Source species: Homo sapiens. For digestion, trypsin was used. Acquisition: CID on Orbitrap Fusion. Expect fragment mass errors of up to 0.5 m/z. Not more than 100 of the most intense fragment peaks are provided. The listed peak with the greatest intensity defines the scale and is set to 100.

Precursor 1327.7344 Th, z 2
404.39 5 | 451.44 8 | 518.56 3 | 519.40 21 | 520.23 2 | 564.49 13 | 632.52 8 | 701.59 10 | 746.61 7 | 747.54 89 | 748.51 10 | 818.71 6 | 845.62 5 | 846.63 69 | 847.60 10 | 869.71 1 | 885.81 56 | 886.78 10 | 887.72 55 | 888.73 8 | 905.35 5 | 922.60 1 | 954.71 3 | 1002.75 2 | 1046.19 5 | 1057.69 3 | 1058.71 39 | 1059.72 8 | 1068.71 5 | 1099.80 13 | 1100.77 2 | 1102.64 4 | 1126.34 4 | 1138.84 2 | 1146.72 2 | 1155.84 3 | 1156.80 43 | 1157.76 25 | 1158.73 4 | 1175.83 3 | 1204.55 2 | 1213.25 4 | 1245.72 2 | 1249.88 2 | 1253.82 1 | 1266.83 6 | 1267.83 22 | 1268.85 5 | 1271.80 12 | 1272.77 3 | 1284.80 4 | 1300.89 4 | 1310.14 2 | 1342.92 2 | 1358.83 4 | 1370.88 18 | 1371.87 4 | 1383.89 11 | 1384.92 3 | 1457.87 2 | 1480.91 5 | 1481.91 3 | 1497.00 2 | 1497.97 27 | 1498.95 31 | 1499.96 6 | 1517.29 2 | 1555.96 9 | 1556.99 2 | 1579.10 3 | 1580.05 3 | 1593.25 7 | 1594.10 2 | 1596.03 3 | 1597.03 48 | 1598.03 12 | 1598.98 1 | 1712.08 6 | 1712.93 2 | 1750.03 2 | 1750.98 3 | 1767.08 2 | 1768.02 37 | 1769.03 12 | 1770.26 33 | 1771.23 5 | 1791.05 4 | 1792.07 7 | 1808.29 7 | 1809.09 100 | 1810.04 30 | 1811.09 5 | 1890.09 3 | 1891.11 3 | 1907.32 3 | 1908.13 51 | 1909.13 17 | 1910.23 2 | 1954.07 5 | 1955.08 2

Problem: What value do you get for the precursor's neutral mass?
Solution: The neutral mass is 2653.454 Da, from (m/z − 1.00728) × 2.

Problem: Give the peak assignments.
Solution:
b(1)+: 404.39
y(1)+: 451.44
b(2)+: 519.40
b(2)+ isotope: 520.23
y(2)+: 564.49
b(3)+: 632.52
y(3)+: 701.59
b(4)+: 747.54
b(4)+ isotope: 748.51
a(5)+: 818.71
b(5)+: 846.63
b(5)+ isotope: 847.60
y(4)+: 887.72
y(4)+ isotope: 888.73
y(13)++: 905.35
y(14)++: 954.71
y(5)+: 1002.75
b(16)++: 1046.19
b(7)+: 1058.71
b(7)+ isotope: 1059.72
y(16)++: 1068.71
y(6)+: 1099.80
y(6)+ isotope: 1100.77
y(17)++: 1126.34
y(7)+: 1156.80
b(8)+: 1157.76
b(8)+ isotope: 1158.73
b(9)-H2O+: 1253.82
y(8)-H2O+: 1266.83
y(8)-NH3+: 1267.83
y(8)-NH3+ isotope: 1268.85
b(9)+: 1271.80
b(9)+ isotope: 1272.77
y(8)+: 1284.80
b(10)+: 1370.88
b(10)+ isotope: 1371.87
y(9)+: 1383.89
y(9)+ isotope: 1384.92
y(10)+: 1497.97
b(11)+: 1498.95
b(11)+ isotope: 1499.96
b(12)+: 1555.96
b(12)+ isotope: 1556.99
y(11)-H2O+: 1579.10
y(11)-NH3+: 1580.05
y(11)+: 1597.03
y(11)+ isotope: 1598.03
y(12)+: 1712.08
y(12)+ isotope: 1712.93
b(14)-H2O+: 1750.03
b(14)-NH3+: 1750.98
b(14)+: 1768.02
b(14)+ isotope: 1769.03
y(13)-H2O+: 1791.05
y(13)-NH3+: 1792.07
y(13)+: 1809.09
y(13)+ isotope: 1810.04
y(14)-H2O+: 1890.09
y(14)+: 1908.13
y(14)+ isotope: 1909.13
b(15)+: 1954.07
b(15)+ isotope: 1955.08

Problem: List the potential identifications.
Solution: (tmtpro)-VDIDVPDVNVQGPDWHLK(tmtpro)
P(correct): 99%

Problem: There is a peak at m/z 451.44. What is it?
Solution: mz=451.44; ion=y(1)+; description=the last residue (K), charge 1+

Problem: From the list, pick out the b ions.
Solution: b1, b2, b3, b4, b5, b7, b8, b9, b10, b11, b12, b14, b15 and b16.

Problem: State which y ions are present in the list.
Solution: y1, y2, y3, y4, y5, y6, y7, y8, y9, y10, y11, y12, y13, y14, y16 and y17.

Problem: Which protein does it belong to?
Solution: Neuroblast differentiation-associated protein AHNAK (AHNAK, Q09666), residues 2876 to 2893.